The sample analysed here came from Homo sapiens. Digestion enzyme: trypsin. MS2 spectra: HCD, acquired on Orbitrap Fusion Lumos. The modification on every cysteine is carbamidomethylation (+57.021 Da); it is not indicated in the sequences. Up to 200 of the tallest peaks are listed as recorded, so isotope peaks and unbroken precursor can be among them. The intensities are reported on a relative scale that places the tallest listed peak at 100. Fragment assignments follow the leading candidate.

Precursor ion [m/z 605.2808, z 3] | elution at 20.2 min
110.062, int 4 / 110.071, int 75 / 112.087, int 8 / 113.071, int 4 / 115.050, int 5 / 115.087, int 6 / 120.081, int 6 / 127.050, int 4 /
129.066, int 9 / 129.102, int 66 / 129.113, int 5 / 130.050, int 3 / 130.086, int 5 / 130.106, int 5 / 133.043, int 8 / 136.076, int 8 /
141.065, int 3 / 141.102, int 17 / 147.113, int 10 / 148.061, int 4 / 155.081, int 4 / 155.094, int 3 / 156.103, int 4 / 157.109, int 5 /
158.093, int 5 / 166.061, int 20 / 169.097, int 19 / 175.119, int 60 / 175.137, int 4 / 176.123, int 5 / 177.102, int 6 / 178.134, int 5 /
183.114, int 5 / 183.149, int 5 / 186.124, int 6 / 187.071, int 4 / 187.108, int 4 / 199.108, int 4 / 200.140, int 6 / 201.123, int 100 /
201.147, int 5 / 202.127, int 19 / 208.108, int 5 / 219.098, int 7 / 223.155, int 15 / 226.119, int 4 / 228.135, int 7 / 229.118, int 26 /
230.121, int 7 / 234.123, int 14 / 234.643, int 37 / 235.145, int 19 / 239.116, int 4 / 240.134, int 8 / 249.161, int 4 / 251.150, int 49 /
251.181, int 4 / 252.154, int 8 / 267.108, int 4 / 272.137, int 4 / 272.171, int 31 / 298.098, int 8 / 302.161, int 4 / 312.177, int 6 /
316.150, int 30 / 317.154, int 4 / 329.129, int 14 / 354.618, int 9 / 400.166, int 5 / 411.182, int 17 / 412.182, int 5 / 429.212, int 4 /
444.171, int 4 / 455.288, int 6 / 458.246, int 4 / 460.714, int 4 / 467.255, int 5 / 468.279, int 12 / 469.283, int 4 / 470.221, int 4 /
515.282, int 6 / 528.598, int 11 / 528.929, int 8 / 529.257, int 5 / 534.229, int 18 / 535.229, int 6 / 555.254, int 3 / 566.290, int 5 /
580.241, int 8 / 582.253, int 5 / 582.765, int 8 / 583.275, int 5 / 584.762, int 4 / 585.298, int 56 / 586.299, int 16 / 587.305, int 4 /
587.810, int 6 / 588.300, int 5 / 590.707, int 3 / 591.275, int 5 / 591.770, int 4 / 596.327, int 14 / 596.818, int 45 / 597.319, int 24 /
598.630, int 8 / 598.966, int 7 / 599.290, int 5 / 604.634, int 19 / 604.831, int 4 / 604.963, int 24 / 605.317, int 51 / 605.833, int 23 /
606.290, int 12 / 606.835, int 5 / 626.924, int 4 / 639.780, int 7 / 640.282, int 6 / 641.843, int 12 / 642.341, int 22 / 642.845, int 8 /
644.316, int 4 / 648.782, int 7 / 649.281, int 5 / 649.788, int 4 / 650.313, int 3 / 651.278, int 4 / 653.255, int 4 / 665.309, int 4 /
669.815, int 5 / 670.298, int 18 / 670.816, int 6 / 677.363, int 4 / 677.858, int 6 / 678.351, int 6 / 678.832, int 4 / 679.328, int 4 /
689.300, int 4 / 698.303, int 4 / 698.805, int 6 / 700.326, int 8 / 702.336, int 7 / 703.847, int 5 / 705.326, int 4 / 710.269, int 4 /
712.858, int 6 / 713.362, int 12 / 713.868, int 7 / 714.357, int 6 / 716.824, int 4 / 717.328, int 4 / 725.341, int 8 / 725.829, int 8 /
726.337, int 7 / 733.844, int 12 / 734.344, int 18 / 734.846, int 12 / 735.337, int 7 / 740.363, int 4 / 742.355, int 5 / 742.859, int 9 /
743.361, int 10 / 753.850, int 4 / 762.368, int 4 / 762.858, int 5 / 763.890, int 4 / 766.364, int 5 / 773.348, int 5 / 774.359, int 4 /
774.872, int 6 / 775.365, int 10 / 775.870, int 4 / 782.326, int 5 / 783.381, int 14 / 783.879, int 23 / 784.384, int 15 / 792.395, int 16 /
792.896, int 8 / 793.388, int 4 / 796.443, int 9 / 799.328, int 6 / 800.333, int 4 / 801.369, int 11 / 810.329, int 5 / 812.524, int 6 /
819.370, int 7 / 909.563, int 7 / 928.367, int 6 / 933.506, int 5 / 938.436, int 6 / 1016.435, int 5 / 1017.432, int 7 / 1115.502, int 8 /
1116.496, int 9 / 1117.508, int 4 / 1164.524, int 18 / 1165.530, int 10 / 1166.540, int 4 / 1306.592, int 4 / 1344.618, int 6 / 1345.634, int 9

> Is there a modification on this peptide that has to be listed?
No modifications to list.

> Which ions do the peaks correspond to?
imm H	110.071
y1	175.119
y5	585.298
b2	251.150
y2	272.171
y10	1164.524
b3	411.182
y5 M+1	586.299
a2	223.155
int. CPA	329.129
y7	801.369
y10 M+1	1165.530
imm R-NH3	112.087
y6	700.326
y10(2+)	582.765
imm C(cam)	133.043
int. PAA	240.134
b2 M+1	252.154
y13(2+)	702.336
y8	938.436
b13-H2O(2+) M+1	698.805
y1-NH3	158.093
y1-H2O	157.109
int. CPAA	400.166
imm R	129.113
y14-H2O(2+)	773.348
b3 M+1	412.182
y1 M+1	176.123
b13-H2O(2+)	698.303
y5 M+2	587.305
y10 M+2	1166.540
y8-H2O(2+)	460.714
y12	1306.592
b6	650.313

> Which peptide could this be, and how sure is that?
1. LHCPAAPEHTDPSEPR - 99%

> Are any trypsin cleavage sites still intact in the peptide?
None.

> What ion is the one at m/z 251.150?
The ion b2 gives the peak at m/z 251.150; it corresponds to the first 2 residues (LH), charge 1+.